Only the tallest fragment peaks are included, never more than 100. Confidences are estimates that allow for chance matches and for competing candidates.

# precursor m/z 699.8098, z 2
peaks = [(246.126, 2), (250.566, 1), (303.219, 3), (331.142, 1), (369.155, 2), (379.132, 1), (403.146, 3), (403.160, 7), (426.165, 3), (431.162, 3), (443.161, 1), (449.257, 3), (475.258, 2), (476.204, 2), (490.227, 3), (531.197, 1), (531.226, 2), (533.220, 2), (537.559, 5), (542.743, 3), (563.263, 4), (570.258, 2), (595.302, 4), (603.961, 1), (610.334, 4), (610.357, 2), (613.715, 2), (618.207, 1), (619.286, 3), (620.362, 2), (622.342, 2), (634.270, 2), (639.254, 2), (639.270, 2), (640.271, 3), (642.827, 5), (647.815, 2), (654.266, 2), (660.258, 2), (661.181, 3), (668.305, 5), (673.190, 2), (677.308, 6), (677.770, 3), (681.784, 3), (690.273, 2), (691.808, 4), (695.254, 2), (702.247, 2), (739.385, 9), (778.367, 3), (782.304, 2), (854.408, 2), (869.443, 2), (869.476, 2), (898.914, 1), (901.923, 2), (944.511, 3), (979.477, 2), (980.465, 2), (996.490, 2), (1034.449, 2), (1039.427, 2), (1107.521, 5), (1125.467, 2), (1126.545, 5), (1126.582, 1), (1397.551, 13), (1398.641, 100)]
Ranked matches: {"(cam)-SEEQEEGSYRK": "30%", "SE(cam)EQEEGSYRK": "5%", "another sequence or form": "65%"}
The fragments leave the site open.
Fragment ions for the first candidate:
  303.22 y2
  403.15 b3
  449.26 y3-NH3
  490.23 y8-NH3++
  531.20 b4
  563.26 y9++
  610.33 y5
  619.29 y10-NH3++
  660.26 b5
  739.39 y6
  979.48 y8-NH3
  996.49 y8
  1107.52 y9-H2O

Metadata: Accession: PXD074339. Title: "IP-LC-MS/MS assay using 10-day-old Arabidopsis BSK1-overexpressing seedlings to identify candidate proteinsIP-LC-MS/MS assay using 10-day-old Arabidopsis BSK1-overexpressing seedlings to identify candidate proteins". Species: Arabidopsis thaliana. Experimental condition: material: seedlings; time: 10 days; extract: anti-GFP immunoprecipitation. Proteins were cut into peptides with trypsin. Instrument: timsTOF Pro (fragmentation by CID).